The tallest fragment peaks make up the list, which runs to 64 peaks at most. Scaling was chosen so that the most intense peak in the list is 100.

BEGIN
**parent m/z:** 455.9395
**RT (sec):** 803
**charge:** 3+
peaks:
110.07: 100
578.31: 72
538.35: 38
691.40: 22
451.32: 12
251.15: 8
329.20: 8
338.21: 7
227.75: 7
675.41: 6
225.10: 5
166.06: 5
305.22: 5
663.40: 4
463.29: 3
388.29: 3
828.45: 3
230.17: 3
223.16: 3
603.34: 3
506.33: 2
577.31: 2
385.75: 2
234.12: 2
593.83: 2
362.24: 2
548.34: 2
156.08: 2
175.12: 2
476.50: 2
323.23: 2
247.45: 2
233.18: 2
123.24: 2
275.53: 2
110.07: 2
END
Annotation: y1 = 451.32; y2 = 538.35; y3 = 675.41; y3 2+ = 338.21; b1 = 362.24; b2 = 463.29; b3 = 578.31; b4 = 691.40; b5 = 828.45; y3-H2O 2+ = 329.20; y4-H2O 2+ = 385.75; a4 = 663.40; int(LH-CO) = 223.16; int(HS) = 225.10; int(LH) = 251.15; Imm-H = 110.07; tag ion = 305.22
Candidates, best first:
#1 (tmtpro)-GTDLHSK(tmtpro) (very high)
Chemical formula: C47[13C]14H102N12[15N]4O18; Mass error: +4.2 ppm; Explained intensity: 86%; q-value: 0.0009; Species: Homo sapiens; Precursor neutral mass: 1364.797 Da; Residues the ladder does not order: none

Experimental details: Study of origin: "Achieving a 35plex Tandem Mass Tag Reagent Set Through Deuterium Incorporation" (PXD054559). Origin (species): Homo sapiens. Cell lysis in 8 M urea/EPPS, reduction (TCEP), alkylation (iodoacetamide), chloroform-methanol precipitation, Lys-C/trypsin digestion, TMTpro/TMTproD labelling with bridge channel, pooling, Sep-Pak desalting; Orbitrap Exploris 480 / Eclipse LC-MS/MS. Recorded for this sample: material: cells. Enzyme used for proteolysis: trypsin. Method used for fragmentation: HCD.